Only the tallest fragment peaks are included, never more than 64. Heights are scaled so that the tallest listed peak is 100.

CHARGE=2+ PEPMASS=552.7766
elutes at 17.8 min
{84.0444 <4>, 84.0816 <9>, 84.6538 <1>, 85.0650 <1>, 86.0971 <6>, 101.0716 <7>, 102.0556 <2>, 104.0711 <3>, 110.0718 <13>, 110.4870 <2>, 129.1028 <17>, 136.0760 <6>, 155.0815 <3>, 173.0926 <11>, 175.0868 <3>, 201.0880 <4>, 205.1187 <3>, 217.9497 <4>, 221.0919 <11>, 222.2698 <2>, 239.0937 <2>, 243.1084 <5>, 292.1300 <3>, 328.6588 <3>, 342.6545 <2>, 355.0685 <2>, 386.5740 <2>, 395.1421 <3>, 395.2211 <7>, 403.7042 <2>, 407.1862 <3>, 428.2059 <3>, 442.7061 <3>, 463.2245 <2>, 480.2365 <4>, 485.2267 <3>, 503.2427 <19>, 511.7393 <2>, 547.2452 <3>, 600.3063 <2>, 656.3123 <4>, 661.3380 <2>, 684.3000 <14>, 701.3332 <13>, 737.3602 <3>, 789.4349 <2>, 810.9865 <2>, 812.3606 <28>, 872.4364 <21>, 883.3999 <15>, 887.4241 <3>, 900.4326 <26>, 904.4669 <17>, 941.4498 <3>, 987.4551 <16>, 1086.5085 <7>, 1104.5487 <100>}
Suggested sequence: AEDKRHYSV
Est. probability: 99%
Monoisotopic mass: 1103.5360 Da
Cleavages seen: 7 of 8
Protein: Mitofusin-1 (MFN1, Q8IWA4)
Residues: 362-370
Ion assignments: imm E-H2O (84.04), imm K-NH3 (84.08), imm E (102.06), imm H (110.07), imm Y (136.08), a2 (173.09), b2 (201.09), y2 (205.12), y6^2 (395.22), b8-H2O^2 (485.23), b5 (600.31), y5 (661.34), b6 (737.36), y6 (789.43), a7 (872.44), b7-NH3 (883.40), y7-NH3 (887.42), b7 (900.43), y7 (904.47), b8 (987.46)

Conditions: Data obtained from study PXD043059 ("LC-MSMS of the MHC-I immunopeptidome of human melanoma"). Sample organism: Homo sapiens. Sample details: extract: MHC class I immunoprecipitated peptides. The workflow contained no protease digestion step. Instrument: orbitrap.